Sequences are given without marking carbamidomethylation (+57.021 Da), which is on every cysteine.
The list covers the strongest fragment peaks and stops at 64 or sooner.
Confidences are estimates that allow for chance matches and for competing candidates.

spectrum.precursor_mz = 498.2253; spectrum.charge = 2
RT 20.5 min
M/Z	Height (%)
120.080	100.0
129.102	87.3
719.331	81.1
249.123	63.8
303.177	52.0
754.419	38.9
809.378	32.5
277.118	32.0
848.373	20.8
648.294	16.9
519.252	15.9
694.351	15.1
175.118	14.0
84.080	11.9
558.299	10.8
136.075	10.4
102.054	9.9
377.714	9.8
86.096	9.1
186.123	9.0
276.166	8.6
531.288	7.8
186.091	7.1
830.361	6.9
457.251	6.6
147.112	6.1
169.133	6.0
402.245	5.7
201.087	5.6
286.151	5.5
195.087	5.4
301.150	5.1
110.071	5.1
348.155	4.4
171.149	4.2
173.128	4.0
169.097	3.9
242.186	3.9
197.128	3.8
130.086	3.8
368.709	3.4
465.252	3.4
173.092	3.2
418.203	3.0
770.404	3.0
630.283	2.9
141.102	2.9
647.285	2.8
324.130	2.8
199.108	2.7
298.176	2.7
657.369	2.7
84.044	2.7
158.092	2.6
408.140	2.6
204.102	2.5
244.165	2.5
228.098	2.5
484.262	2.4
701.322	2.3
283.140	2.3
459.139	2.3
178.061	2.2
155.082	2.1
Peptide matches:
  FEAETDQR: high
PTMs: none | Formula: C41H62N12O17 | Calculated monoisotopic mass: 994.4356 Da | Share of listed intensity explained: 55% | Observed mass: 994.436 Da
Identified fragments: Imm-E-18 84.044, Imm-E 102.054, Imm-F 120.080, y(1)-17 158.092, int EA-28 173.092, y(1) 175.118, int EA 201.087, a(2) 249.123, b(2) 277.118, y(2)-17 286.151, y(2) 303.177, b(3) 348.155, y(3) 418.203, y(4) 519.252, y(5)-18 630.283, y(5) 648.294, y(6)-18 701.322, y(6) 719.331, y(7)-18 830.361, y(7) 848.373
Probably co-isolated: GKDYELNR (2+), giving b(2) 186.123, b(3) 301.150, y(3) 402.245, y(4) 531.288, y(5) 694.351, y(6) 809.378

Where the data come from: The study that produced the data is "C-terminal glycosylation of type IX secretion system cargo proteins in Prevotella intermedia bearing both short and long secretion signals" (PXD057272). The sample under study is from Prevotella intermedia ATCC 25611 = DSM 20706. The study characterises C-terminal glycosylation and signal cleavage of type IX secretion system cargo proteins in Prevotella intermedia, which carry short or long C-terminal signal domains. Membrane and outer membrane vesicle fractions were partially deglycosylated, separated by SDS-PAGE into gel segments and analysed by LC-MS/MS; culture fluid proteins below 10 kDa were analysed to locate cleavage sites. Recorded for this sample: strain: ATCC 25611; medium: brain-heart infusion and tryptic soy broth with hemin, vitamin K and cysteine; time: 24 h growth. Cleavage enzyme: trypsin. Acquired on Orbitrap Fusion Lumos.